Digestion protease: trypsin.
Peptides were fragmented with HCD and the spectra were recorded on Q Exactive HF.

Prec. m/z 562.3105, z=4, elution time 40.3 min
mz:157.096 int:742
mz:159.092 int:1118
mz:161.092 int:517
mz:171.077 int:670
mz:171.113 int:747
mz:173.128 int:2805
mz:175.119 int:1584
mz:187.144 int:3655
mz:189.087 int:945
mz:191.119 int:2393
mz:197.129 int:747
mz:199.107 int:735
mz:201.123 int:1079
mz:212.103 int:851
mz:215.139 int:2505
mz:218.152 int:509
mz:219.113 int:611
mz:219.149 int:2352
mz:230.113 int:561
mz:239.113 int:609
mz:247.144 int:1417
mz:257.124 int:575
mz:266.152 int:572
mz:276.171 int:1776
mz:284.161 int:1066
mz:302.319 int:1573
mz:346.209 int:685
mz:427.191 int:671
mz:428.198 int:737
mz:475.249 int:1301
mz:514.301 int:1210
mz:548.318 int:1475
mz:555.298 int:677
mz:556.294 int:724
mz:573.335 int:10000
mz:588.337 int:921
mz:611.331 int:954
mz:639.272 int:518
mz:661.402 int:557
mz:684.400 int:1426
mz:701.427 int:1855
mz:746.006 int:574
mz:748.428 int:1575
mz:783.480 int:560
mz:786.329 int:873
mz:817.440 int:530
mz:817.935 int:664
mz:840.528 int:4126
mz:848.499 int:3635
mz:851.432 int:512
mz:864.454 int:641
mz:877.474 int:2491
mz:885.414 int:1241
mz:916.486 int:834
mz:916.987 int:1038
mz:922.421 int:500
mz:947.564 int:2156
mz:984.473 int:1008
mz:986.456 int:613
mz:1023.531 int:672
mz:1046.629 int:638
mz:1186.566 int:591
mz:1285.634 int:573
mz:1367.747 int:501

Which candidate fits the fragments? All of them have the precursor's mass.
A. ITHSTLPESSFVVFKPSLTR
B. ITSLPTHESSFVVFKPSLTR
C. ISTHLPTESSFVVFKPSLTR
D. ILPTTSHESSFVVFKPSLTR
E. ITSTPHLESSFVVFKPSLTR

(B)

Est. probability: 0.99
Explained peaks: int(TS-CO) 161.092; int(TS-H2O) 171.077; int(PT-CO) 171.113; int(SL-CO) 173.128; y1 175.119; a2 187.144; int(TS) 189.087; b2-H2O 197.129; int(PT) 199.107; int(SL) 201.123; b2 215.139; int(FV-CO) 219.149; int(TH) 239.113; int(FV) 247.144; y2 276.171; b3-H2O 284.161; y5 573.335; y16+++ 611.331; int(PTHESS) 639.272; y6 701.427; y14++ 817.440; y14++ isotope 817.935; y7 848.499; b16-NH3++ 877.474; y16++ 916.486; y16++ isotope 916.987; y8 947.564; y9 1046.629; y12 1367.747